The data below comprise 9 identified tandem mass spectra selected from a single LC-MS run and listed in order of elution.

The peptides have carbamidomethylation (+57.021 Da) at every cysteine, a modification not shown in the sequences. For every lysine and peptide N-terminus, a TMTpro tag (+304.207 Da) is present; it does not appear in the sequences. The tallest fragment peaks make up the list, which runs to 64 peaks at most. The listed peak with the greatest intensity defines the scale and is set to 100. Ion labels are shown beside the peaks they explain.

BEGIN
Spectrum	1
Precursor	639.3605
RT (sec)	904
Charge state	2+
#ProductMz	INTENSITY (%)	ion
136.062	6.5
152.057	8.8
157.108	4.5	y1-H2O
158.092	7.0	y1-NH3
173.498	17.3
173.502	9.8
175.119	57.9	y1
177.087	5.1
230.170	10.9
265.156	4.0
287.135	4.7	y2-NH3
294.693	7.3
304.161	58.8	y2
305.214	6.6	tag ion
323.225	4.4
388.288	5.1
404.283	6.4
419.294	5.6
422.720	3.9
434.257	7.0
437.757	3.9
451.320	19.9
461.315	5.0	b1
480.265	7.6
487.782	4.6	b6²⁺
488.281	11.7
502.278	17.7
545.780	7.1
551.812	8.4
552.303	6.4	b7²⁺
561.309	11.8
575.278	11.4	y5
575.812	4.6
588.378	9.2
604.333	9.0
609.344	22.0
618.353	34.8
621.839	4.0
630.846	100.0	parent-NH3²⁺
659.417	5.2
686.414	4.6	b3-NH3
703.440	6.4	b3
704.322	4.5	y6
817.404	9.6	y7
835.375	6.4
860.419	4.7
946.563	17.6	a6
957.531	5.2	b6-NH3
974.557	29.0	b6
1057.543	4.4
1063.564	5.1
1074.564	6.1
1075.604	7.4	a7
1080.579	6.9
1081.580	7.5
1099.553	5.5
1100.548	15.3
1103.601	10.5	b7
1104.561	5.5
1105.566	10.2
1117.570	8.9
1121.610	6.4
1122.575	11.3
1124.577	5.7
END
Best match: RLEAAEER
Estimated confidence: 90%
Modifications: only the fixed ones
Theoretical neutral mass: 1276.7060 Da
Explained intensity: 48%
Source protein: Stathmin-3 (Stmn3, Q9JHU6)
Location: 88-95
Taxon: Rattus norvegicus
Stretches of unproven order: A4-E6

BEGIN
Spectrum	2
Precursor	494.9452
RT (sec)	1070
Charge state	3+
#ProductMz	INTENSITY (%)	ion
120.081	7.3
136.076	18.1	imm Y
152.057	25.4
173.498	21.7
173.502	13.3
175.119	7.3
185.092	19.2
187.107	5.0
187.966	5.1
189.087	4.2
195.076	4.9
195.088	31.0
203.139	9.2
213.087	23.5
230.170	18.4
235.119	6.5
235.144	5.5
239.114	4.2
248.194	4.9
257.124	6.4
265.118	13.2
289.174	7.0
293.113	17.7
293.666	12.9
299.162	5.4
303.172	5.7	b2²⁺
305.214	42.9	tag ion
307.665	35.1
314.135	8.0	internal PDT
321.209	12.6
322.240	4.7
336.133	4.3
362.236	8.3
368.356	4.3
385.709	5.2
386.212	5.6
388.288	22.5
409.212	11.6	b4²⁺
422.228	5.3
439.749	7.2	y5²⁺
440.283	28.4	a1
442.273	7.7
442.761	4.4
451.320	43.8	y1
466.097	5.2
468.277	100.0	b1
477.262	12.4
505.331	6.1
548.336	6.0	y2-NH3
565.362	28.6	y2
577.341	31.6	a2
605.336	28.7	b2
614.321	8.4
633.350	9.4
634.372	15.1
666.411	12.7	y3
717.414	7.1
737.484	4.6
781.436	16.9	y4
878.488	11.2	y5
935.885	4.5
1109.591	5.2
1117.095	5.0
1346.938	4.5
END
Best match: YHPDTNK
Estimated confidence: 99%
Modifications: only the fixed ones
Theoretical neutral mass: 1481.8124 Da
Explained intensity: 45%
Stretches of unproven order: none

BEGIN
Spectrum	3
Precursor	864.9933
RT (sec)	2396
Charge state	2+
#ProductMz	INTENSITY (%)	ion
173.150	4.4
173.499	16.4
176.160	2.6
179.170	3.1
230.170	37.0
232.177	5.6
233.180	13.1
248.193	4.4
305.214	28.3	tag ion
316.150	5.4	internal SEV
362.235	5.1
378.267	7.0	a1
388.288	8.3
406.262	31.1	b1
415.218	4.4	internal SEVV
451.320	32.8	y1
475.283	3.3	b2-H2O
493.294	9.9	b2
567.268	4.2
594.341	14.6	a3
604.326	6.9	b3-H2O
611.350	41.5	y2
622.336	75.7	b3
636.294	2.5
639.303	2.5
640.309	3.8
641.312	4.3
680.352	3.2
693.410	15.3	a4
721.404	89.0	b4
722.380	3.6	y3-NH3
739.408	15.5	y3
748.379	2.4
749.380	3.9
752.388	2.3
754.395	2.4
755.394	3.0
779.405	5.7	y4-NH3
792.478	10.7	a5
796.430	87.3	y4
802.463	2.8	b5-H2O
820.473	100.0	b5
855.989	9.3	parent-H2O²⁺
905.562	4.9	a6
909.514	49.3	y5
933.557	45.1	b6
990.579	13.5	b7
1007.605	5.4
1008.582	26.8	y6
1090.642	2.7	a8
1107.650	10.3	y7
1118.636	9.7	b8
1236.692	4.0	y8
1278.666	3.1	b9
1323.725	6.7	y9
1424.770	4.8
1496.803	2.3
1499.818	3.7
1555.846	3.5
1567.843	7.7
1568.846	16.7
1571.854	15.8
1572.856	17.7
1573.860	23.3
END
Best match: TSEVVIGQCK
Estimated confidence: 99%
Modifications: only the fixed ones
Theoretical neutral mass: 1727.9737 Da
Explained intensity: 77%
Source protein: Histidine-rich glycoprotein (Hrg, Q99PS8)
Location: 95-104
Taxon: Rattus norvegicus
Stretches of unproven order: none

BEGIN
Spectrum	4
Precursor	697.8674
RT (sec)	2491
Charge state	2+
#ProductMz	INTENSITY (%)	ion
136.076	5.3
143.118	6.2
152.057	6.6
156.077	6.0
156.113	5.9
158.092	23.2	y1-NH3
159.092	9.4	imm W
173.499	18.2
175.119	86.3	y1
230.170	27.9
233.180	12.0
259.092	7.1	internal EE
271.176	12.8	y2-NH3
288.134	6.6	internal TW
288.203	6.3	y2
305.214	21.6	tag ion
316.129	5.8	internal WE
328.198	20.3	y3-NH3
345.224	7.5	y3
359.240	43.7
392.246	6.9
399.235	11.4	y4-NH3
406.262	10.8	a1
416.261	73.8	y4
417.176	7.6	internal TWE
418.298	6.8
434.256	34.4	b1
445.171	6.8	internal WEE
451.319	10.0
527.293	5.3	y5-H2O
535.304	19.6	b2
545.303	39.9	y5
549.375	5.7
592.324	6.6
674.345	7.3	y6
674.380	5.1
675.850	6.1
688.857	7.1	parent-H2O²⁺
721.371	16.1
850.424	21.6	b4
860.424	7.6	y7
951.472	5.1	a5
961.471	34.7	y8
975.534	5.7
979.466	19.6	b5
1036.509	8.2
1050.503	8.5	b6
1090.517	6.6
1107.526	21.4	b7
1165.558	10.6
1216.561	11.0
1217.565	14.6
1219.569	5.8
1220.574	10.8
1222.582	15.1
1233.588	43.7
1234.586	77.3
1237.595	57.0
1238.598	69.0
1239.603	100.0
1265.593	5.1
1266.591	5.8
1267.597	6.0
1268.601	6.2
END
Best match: ETWEEAGLR
Estimated confidence: 99%
Modifications: only the fixed ones
Theoretical neutral mass: 1393.7162 Da
Explained intensity: 46%
Source protein: Nudix hydrolase 15 (Nudt15, A0ABK0M5Z8)
Location: 91-99
Taxon: Rattus norvegicus
Stretches of unproven order: none

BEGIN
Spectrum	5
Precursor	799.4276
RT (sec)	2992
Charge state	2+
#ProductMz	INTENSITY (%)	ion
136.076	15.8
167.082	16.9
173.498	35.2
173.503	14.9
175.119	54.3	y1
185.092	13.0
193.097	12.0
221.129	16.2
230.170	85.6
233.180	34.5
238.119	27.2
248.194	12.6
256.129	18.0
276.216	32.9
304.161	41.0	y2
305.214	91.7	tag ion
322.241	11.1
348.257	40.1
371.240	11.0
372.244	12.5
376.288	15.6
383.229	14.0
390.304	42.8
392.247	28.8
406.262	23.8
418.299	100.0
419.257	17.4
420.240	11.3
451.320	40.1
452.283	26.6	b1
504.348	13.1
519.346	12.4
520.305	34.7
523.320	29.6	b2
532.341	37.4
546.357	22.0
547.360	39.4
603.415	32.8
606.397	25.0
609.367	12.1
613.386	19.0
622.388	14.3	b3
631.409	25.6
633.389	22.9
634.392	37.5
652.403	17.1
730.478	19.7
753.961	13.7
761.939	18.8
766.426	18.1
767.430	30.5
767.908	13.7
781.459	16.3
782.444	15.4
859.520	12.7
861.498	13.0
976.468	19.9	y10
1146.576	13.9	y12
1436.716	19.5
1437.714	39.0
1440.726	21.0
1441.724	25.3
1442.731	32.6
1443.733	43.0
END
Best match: FAVGTSGLGAEER
Estimated confidence: 90%
Modifications: only the fixed ones
Theoretical neutral mass: 1596.8432 Da
Explained intensity: 17%
Source protein: Hexosyltransferase (B3galt6, D3ZQC1)
Location: 90-102
Taxon: Rattus norvegicus
Stretches of unproven order: G4-E11

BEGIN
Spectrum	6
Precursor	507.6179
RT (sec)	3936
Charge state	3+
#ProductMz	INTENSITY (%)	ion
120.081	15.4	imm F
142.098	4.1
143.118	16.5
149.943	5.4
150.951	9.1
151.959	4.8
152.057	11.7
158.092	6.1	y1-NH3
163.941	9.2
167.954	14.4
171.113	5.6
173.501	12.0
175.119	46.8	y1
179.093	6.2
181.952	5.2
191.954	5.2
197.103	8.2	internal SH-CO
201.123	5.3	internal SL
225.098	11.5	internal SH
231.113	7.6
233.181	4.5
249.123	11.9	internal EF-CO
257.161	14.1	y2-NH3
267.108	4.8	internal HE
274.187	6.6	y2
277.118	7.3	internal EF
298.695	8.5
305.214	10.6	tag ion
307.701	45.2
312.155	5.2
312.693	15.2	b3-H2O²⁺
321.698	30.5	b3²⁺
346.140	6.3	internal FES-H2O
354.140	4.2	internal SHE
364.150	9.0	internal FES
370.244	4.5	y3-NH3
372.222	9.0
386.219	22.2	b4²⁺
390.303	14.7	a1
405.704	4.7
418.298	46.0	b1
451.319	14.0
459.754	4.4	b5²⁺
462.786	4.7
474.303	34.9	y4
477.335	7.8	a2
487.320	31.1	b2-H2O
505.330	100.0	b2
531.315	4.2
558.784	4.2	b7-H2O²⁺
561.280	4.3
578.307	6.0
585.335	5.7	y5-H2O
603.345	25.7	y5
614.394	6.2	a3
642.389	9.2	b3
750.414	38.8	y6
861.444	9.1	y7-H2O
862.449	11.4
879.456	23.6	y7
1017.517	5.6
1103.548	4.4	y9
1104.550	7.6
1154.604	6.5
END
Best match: LSHEFESLVR
Estimated confidence: 99%
Modifications: only the fixed ones
Theoretical neutral mass: 1519.8319 Da
Explained intensity: 70%
Stretches of unproven order: S7-L8

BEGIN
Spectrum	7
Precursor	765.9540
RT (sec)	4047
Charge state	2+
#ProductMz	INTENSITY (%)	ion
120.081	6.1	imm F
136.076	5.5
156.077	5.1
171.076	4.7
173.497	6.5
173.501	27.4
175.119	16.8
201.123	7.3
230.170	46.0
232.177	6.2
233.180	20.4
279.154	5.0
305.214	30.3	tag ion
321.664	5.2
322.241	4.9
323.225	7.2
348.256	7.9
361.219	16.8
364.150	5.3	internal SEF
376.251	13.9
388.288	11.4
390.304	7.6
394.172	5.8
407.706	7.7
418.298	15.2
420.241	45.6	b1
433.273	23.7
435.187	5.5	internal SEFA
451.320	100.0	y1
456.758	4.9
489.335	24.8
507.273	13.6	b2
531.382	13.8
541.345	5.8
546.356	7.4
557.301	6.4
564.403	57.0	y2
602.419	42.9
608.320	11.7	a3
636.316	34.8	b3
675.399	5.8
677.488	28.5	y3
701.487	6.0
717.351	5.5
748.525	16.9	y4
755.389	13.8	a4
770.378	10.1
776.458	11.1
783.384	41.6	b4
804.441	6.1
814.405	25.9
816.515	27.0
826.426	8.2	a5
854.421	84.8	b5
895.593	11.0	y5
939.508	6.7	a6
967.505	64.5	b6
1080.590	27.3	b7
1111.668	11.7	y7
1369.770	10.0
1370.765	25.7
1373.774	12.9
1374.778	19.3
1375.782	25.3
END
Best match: DSEFAIIK
Estimated confidence: 99%
Modifications: only the fixed ones
Theoretical neutral mass: 1529.8950 Da
Explained intensity: 52%
Source protein: RB1-inducible coiled-coil protein 1 (Rb1cc1, D3ZHK4)
Location: 909-916
Taxon: Rattus norvegicus
Stretches of unproven order: none

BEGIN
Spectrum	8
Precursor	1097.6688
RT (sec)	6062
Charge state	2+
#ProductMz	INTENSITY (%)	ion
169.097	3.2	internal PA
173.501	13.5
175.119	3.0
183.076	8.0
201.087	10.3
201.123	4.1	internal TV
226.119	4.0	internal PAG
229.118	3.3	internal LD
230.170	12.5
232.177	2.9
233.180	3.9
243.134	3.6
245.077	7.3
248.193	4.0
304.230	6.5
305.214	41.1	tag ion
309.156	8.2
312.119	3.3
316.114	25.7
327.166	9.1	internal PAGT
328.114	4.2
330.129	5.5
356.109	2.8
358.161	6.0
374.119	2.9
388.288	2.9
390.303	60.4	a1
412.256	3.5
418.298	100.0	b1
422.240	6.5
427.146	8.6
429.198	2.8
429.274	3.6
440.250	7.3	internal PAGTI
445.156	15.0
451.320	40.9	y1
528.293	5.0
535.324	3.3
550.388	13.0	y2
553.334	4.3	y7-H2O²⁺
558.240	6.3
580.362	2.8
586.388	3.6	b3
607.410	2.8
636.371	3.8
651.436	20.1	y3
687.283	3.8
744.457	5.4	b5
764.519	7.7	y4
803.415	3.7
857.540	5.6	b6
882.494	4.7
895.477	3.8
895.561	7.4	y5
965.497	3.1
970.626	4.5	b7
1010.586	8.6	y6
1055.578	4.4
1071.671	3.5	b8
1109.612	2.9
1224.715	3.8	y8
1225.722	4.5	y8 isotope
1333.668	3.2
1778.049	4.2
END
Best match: IPAGTILTLDMLTVK
Estimated confidence: 99%
Modifications: only the fixed ones
Theoretical neutral mass: 2193.3304 Da
Explained intensity: 61%
Stretches of unproven order: P2-A3, G4-T5

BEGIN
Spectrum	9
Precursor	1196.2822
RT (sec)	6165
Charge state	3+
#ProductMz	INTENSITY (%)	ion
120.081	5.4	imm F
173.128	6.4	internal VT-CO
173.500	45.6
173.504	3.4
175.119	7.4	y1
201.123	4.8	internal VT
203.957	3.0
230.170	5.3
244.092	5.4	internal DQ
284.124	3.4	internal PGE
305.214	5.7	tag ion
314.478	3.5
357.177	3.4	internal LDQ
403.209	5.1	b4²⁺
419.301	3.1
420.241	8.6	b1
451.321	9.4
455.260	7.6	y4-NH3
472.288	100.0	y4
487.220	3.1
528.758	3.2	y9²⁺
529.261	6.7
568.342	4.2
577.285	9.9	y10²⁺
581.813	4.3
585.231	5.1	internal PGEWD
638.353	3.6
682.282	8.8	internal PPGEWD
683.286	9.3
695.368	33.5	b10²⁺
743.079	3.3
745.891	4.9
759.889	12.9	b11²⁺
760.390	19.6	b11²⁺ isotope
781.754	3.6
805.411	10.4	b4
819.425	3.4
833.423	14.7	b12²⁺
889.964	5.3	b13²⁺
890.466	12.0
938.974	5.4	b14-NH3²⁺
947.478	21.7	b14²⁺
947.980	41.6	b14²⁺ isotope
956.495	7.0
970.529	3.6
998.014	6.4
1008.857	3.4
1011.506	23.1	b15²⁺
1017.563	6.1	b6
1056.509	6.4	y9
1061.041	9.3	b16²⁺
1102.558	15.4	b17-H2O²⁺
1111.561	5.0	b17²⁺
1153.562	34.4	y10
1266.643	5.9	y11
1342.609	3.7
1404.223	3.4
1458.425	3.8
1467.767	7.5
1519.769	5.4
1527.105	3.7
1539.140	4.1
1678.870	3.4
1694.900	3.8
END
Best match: DRNDLVSGIDEFLDQVTVLPPGEWDPSIR
Estimated confidence: 99%
Modifications: only the fixed ones
Theoretical neutral mass: 3585.8276 Da
Explained intensity: 71%
Source protein: Sodium-driven chloride bicarbonate exchanger (Slc4a10, Q80ZA5)
Location: 408-436
Taxon: Rattus norvegicus
Stretches of unproven order: R2-D4, L5-V6, S7-D10, P21-D25, P26-I28

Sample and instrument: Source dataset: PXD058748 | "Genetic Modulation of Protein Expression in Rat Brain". The sample under study is from Rattus norvegicus. Experimental condition: material: whole brain. Digestion protease: trypsin. Spectra from Orbitrap Fusion, fragmentation method HCD.